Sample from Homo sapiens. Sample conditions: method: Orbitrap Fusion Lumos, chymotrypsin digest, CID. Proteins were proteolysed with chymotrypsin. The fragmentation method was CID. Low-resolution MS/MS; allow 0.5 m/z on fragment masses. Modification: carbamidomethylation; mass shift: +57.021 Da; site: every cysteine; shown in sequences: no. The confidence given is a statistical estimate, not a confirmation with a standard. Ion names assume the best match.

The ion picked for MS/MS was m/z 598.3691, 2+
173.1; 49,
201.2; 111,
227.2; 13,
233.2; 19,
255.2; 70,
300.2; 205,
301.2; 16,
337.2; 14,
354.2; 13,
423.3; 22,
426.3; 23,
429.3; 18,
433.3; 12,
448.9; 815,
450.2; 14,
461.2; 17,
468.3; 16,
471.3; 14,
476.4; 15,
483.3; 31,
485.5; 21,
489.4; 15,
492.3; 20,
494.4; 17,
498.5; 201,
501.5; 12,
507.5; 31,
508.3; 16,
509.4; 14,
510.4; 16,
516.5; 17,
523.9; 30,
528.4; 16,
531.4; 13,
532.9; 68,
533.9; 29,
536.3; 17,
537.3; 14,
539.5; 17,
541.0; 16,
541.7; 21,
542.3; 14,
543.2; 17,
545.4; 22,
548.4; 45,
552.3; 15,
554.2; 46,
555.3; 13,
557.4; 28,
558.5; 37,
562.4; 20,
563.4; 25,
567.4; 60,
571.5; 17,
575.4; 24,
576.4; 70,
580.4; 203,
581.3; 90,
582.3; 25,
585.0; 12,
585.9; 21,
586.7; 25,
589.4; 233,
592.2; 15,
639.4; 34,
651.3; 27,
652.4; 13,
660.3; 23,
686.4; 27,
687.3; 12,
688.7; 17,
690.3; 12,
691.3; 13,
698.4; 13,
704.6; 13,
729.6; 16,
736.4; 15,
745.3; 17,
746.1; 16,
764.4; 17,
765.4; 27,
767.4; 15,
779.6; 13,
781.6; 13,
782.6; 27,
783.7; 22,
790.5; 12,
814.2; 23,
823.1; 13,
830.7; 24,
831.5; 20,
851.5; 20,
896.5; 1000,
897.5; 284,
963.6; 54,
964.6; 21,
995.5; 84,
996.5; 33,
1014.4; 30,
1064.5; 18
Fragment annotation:
y5 557.4
y6 +E 686.4
y8 +PL 896.5
y8++ 448.9
y9 +V 995.5
y9++ 498.5
b2 +SL 201.2
b3 +V 300.2
b6 +PLE 639.4
b9 +KPV 963.6
b5-H2O 492.3
a2 173.1
prec-H2O++ 589.4
y6 iso1 687.3
y8 iso1 897.5
b9 iso1 964.6
y9 iso1 996.5
Suggested sequence: SLVPLEKPVTL (prob. 99%)
Monoisotopic mass: 1194.7224 Da | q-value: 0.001 | Organism: Homo sapiens | Neutral mass: 1194.724 Da